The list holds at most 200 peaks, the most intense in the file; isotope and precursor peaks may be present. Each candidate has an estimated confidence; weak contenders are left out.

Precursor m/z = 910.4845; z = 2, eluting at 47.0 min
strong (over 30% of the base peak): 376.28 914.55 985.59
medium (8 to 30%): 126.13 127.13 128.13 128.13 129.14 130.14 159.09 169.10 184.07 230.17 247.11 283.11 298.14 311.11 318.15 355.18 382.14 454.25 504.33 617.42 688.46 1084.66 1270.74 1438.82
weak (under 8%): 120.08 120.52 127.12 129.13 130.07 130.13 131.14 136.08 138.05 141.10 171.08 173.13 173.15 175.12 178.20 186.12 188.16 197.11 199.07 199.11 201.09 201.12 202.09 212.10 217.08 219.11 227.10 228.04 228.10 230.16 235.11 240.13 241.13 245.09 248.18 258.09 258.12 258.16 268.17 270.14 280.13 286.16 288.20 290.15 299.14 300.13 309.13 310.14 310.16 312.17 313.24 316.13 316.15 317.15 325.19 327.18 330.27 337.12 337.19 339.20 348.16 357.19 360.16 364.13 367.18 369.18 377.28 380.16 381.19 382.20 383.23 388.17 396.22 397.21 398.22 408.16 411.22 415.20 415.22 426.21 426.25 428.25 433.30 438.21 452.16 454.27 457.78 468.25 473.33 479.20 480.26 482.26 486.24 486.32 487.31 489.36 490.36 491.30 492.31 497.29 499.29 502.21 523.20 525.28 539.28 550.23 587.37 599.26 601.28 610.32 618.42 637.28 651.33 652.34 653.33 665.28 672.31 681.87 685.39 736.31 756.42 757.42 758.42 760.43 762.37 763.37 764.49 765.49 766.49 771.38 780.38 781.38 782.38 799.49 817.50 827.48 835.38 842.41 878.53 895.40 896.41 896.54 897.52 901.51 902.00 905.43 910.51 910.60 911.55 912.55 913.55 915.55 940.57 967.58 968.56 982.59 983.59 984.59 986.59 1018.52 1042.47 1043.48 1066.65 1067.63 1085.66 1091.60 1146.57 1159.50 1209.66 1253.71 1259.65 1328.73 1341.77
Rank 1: M[+15.9949]YAPAWVAPEALQK[+229.1629]
Chance of being right: 99%
Could also be: none
Modifications: oxidation on M1 and a TMT 6/10/11-plex tag on K14; Theoretical neutral mass: 1818.9541 Da; Precursor mass error: +0.2 ppm; Source protein: Scaffold protein ILK (Ilk, O55222); Protein positions: 350-363; Protein's organism: Mus musculus; Neutral mass: 1818.954 Da
Matched peaks: y1 376.28, y2 504.33, y3 617.42, y4 688.46, y5 817.50, y6 914.55, y7 985.59, y8 1084.66, y9 1270.74, y10 1341.77, y11 1438.82, b2 311.11, b3 382.14, b4 479.20, b5 550.23, b6 736.31, b7 835.38, y2-H2O 486.32, y2-NH3 487.31, y5-H2O 799.49, y6-H2O 896.54, y6-NH3 897.52, y7-H2O 967.58, y7-NH3 968.56, y8-H2O 1066.65, y8-NH3 1067.63, y9-NH3 1253.71, b2-CH4SO 247.11, b3-CH4SO 318.15, b3-H2O 364.13, b4-CH4SO 415.20, b5-CH4SO 486.24, b6-CH4SO 672.31, b7-CH4SO 771.38, a2 283.11, internal AP-CO 141.10, internal AP 169.10, internal PE-CO 199.11, internal EA 201.09, internal PE 227.10, internal YA 235.11, internal APA 240.13, internal AW 258.12, internal WV-CO 258.16, internal VAP 268.17, internal APE-H2O 280.13, internal WV 286.16, internal APE 298.14, internal PAW 355.18, internal AWV 357.19, internal APEA 369.18, internal VAPE 397.21, internal PEAL 411.22, internal APAW 426.21, internal PAWV 454.25, internal PAWVA 525.28, internal PEALQ 539.28, imm(Y) 136.08, imm(W) 159.09, whole tag 230.17, reporter ion 126.13, reporter ion 127.12, reporter ion 127.13, reporter ion 128.13, reporter ion 128.13, reporter ion 129.13, reporter ion 129.14, reporter ion 130.13, reporter ion 130.14, reporter ion 131.14, internal APE iso1 299.14, y1 iso1 377.28, y3 iso1 618.42, y6 iso1 915.55, y7 iso1 986.59, y8 iso1 1085.66

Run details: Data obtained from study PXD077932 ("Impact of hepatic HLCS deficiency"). Sample species: Mus musculus. The sample: run type: fraction series; material: liver; genotype: Hlcs floxed; time: 24 h fasted; tmt mix: eGFP-injected control and iCre-injected Hlcs liver knockout; fraction: 1. The proteins underwent trypsin digestion. The peptide ions were fragmented by HCD; the mass spectrometer was Orbitrap Fusion Lumos.